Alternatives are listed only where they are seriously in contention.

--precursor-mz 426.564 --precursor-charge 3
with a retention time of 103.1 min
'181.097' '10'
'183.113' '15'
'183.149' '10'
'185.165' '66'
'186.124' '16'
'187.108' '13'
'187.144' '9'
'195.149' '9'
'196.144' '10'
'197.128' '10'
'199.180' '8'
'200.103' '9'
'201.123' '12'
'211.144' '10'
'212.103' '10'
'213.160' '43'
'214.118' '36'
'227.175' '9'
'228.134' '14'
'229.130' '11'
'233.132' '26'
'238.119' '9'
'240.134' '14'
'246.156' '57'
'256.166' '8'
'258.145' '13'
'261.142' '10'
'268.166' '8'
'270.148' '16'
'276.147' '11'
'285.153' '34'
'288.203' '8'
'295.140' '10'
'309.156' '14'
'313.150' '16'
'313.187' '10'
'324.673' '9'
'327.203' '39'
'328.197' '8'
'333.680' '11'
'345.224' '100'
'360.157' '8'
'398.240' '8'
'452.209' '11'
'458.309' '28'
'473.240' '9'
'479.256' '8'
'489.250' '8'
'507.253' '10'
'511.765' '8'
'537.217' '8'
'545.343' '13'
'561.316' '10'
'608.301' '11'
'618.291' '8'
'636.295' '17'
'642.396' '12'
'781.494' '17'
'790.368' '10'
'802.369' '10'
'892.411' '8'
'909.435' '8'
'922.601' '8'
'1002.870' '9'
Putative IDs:
* GVVLNEPSIVAR, carrying an aluminium ion in place of three protons (+23.958 Da) at an undetermined site, 90%
Protein: Cell shape-determining protein MreB (mreB-1, Q8KEY5)
Location: 28-39
Precursor neutral mass: 1276.670 Da
Fragment annotation:
'181.097' '10' [n/a]
'183.113' '15' [n/a]
'183.149' '10' [n/a]
'185.165' '66' [n/a]
'186.124' '16' [n/a]
'187.108' '13' [n/a]
'187.144' '9' [n/a]
'195.149' '9' [n/a]
'196.144' '10' [n/a]
'197.128' '10' [n/a]
'199.180' '8' [n/a]
'200.103' '9' [n/a]
'201.123' '12' [n/a]
'211.144' '10' [n/a]
'212.103' '10' [n/a]
'213.160' '43' [n/a]
'214.118' '36' [n/a]
'227.175' '9' [n/a]
'228.134' '14' [n/a]
'229.130' '11' [y2-NH3]
'233.132' '26' [n/a]
'238.119' '9' [n/a]
'240.134' '14' [n/a]
'246.156' '57' [y2]
'256.166' '8' [b3]
'258.145' '13' [n/a]
'261.142' '10' [n/a]
'268.166' '8' [n/a]
'270.148' '16' [n/a]
'276.147' '11' [n/a]
'285.153' '34' [n/a]
'288.203' '8' [n/a]
'295.140' '10' [n/a]
'309.156' '14' [n/a]
'313.150' '16' [n/a]
'313.187' '10' [y6-NH3^2]
'324.673' '9' [n/a]
'327.203' '39' [VLN internal]
'328.197' '8' [y3-NH3]
'333.680' '11' [n/a]
'345.224' '100' [y3]
'360.157' '8' [n/a]
'398.240' '8' [n/a]
'452.209' '11' [n/a]
'458.309' '28' [y4]
'473.240' '9' [n/a]
'479.256' '8' [n/a]
'489.250' '8' [n/a]
'507.253' '10' [n/a]
'511.765' '8' [y9^2]
'537.217' '8' [n/a]
'545.343' '13' [y5]
'561.316' '10' [n/a]
'608.301' '11' [a6]
'618.291' '8' [b6-H2O]
'636.295' '17' [b6]
'642.396' '12' [y6]
'781.494' '17' [n/a]
'790.368' '10' [n/a]
'802.369' '10' [b8-H2O]
'892.411' '8' [y8-NH3]
'909.435' '8' [y8]
'922.601' '8' [n/a]
'1002.870' '9' [n/a]

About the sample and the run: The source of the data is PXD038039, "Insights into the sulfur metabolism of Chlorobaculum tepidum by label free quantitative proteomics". The sample comes from Chlorobaculum tepidum TLS. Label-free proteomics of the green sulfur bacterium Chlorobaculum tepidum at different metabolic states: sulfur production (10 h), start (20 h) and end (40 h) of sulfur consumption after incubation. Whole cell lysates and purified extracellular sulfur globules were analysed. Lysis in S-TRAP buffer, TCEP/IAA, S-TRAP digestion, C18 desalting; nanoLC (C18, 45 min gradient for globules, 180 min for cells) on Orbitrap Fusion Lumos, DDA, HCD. The sample: material: whole cell lysate; time: 40 hours post incubation. Digestion protease: trypsin. The experiment used HCD for fragmentation.